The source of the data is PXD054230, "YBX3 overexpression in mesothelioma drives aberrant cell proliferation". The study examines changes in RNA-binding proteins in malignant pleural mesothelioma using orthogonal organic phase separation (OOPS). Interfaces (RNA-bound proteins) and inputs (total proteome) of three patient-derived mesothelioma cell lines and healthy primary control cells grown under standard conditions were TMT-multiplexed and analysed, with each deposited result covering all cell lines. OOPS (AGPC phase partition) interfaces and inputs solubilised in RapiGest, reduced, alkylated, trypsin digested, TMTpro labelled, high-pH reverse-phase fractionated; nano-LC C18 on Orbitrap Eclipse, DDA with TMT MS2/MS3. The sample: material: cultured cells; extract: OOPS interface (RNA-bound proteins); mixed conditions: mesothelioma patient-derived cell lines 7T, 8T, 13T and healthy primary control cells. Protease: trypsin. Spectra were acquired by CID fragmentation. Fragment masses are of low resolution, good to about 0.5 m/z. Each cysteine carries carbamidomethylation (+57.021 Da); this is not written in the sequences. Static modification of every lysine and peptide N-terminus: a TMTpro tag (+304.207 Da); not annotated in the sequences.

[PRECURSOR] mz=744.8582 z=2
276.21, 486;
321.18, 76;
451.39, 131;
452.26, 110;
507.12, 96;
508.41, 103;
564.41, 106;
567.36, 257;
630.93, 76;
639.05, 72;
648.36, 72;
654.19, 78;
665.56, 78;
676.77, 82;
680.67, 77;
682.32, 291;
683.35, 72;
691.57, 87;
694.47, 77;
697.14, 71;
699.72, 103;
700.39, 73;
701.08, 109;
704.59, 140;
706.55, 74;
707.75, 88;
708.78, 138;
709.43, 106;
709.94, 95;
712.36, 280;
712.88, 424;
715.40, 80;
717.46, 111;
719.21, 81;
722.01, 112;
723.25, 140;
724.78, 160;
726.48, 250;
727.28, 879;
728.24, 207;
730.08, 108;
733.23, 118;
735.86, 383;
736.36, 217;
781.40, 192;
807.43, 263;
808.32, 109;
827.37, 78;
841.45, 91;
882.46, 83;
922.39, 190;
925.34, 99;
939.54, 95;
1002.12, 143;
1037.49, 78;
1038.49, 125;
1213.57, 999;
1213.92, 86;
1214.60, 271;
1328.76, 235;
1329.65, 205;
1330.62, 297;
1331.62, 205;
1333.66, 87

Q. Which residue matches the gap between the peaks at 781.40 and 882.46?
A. The gap equals 101.06 and corresponds to threonine (T), which has a residue mass of 101.05.

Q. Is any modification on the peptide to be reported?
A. No modification to report.

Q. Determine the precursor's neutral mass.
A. The calculation (m/z − 1.00728) × 2 returns 1487.702 Da.

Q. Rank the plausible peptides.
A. FDDVTSEDTR - 99%

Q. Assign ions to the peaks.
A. [(276.21, "y2"), (807.43, "y7"), (922.39, "y8"), (1037.49, "y9"), (567.36, "b2"), (682.32, "b3"), (781.40, "b4"), (882.46, "b5"), (1213.57, "b8"), (735.86, "precursor-18(2+)"), (683.35, "b3 isotope"), (808.32, "y7 isotope")]

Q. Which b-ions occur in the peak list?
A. b2, b3, b4, b5 and b8.

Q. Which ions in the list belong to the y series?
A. y2, y7, y8 and y9.

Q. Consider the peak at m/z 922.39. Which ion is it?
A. m/z: 922.39 | Ion: y8 | Description: the last 8 residues (DVTSEDTR), charge 1+

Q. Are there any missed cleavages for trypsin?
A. There are none.